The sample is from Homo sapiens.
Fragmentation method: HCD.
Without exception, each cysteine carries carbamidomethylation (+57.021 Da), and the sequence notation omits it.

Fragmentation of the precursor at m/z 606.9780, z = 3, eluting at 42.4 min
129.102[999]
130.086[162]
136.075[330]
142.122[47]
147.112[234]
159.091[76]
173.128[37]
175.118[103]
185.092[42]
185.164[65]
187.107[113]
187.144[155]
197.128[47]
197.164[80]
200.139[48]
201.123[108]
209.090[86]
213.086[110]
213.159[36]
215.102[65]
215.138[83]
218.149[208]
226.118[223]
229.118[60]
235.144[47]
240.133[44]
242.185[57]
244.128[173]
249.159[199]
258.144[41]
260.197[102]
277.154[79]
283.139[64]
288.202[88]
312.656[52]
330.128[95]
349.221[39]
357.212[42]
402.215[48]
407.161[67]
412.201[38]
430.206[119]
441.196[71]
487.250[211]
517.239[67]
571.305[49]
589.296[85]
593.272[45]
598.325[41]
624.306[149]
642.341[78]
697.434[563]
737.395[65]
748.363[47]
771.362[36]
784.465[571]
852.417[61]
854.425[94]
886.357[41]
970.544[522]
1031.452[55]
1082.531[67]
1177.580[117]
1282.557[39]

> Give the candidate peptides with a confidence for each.
KIDVDAPDIDIHGPDAK
Confidence: 0.99

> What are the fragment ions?
147.112 y1, 218.149 y2, 487.250 y5, 244.128 y5²⁺, 624.306 y6, 312.656 y6²⁺, 737.395 y7, 852.417 y8, 1177.580 y11, 589.296 y11²⁺, 242.185 b2, 357.212 b3, 571.305 b5, 642.341 b6, 854.425 b8, 1082.531 b10, 129.102 y1-H2O, 130.086 y1-NH3, 200.139 y2-H2O, 201.123 y2-NH3, 277.154 b5-H2O²⁺, 330.128 int DVD, 441.196 int PDID

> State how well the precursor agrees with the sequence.
m/z (calc) = 606.9793; error = -2.1 ppm.

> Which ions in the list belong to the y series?
y1, y2, y5, y6, y7, y8 and y11.

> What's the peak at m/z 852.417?
m/z 852.417 is labelled y8, which refers to the last 8 residues (DIHGPDAK), charge 1+.

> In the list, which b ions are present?
b2, b3, b5, b6, b8 and b10.